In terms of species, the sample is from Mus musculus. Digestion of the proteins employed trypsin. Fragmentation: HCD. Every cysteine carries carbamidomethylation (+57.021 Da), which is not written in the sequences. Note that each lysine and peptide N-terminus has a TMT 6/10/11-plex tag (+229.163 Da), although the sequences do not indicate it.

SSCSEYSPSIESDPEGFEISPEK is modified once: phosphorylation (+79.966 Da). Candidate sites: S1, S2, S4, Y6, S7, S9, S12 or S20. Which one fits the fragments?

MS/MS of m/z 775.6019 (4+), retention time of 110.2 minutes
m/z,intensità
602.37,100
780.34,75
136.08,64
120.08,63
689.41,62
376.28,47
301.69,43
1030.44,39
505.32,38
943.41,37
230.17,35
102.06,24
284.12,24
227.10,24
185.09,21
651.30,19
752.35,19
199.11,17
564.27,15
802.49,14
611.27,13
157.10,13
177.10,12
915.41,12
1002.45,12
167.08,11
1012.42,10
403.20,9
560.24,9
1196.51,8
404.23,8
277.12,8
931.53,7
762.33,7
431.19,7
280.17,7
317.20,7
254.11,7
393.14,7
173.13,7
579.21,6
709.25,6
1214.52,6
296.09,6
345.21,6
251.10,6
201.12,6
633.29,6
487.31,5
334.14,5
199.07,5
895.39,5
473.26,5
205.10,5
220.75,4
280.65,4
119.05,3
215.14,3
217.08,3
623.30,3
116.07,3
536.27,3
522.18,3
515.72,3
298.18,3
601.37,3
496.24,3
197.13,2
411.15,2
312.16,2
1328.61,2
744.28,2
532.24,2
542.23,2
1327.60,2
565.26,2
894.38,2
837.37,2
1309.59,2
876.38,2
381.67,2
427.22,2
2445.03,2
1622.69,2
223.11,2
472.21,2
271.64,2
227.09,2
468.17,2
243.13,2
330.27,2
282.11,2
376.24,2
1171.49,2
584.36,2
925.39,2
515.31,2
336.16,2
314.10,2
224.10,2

Compatible with b9 at 1214.52 and b10 at 1327.60: S12. Not compatible: S9. b7 at 1030.44, b9 at 1214.52 and b10 at 1327.60 can be explained by S12 but not by S7. There is a fit between b6 at 943.41, b7 at 1030.44 and b9 at 1214.52 and S12, and none between b6 at 943.41, b7 at 1030.44 and b9 at 1214.52 and Y6. S12 is the modified position, so the peptide reads SSCSEYSPSIES(ph)DPEGFEISPEK.

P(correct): 98%
What each peak is:
102.06: imm(E)
120.08: imm(F)
136.08: imm(Y)
157.10: int SP-CO
167.08: int SP-H2O
173.13: int SI-CO
177.10: int GF-CO
185.09: int SP
199.07: int SE-H2O
199.11: int PE-CO
201.12: int SI
205.10: int GF
215.14: int IE-CO
217.08: int SE
223.11: int YS-CO
227.10: int PE
230.17: whole tag
243.13: int IE
251.10: int YS
277.12: int FE
280.17: int PSI-H2O
284.12: int PEG
298.18: int PSI
301.69: y3^2
317.20: b1
334.14: int EGF
345.21: y4^2
376.24: a2
376.28: y1
404.23: b2
427.22: int PSIE
431.19: int PEGF
487.31: y2-H2O
505.32: y2
536.27: a3
560.24: int PEGFE
564.27: b3
584.36: y3-H2O
602.37: y3
623.30: a4
633.29: b4-H2O
651.30: b4
689.41: y4
709.25: int PSIES(ph)D
752.35: a5
762.33: b5-H2O
780.34: b5
802.49: y5
915.41: a6
925.39: b6-H2O
931.53: y6
943.41: b6
1002.45: a7
1012.42: b7-H2O
1030.44: b7
1196.51: b9-H2O
1214.52: b9
1309.59: b10-H2O
1327.60: b10
1328.61: b10 isotope